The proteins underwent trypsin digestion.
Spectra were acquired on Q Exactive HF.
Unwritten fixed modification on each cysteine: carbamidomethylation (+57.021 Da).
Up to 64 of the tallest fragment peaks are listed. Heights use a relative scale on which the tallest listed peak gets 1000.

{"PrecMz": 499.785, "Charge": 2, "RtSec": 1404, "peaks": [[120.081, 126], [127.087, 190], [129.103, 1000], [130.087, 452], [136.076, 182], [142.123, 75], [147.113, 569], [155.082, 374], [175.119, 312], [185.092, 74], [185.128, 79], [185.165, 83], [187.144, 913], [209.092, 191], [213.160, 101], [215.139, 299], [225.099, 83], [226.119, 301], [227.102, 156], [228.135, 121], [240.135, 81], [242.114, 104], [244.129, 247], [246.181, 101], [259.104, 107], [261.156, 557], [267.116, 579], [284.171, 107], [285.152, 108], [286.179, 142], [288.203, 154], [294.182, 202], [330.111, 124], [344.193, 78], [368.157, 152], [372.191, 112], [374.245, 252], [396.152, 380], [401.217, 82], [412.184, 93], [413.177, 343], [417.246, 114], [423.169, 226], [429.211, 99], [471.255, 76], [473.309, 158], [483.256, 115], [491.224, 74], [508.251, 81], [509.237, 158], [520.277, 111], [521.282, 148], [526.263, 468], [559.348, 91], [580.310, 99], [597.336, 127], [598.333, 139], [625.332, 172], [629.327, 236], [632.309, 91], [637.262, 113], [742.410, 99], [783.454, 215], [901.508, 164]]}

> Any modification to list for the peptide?
No modifications to list.

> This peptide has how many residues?
Length: 10 residues.

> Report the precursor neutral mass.
Using (m/z − 1.00728) × 2, the mass is 997.555 Da.

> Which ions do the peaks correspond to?
127.087 -> a2, 129.103 -> y1-H2O, 130.087 -> y1-NH3, 147.113 -> y1, 155.082 -> b2, 242.114 -> b3, 244.129 -> y2-NH3, 259.104 -> int. SGN, 261.156 -> y2, 372.191 -> int. SGNI, 374.245 -> y3, 396.152 -> b5-NH3, 413.177 -> b5, 473.309 -> y4, 508.251 -> b6-H2O, 509.237 -> b6-NH3, 526.263 -> b6, 597.336 -> a7, 625.332 -> b7, 901.508 -> y9

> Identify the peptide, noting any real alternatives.
PGSGNIVINK - 99%

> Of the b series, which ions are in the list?
b2, b3, b5, b6 and b7.

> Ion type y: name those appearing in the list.
y1, y2, y3, y4 and y9.

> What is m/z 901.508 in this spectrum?
You are looking at y9 at m/z 901.508, which corresponds to the last 9 residues (GSGNIVINK), charge 1+.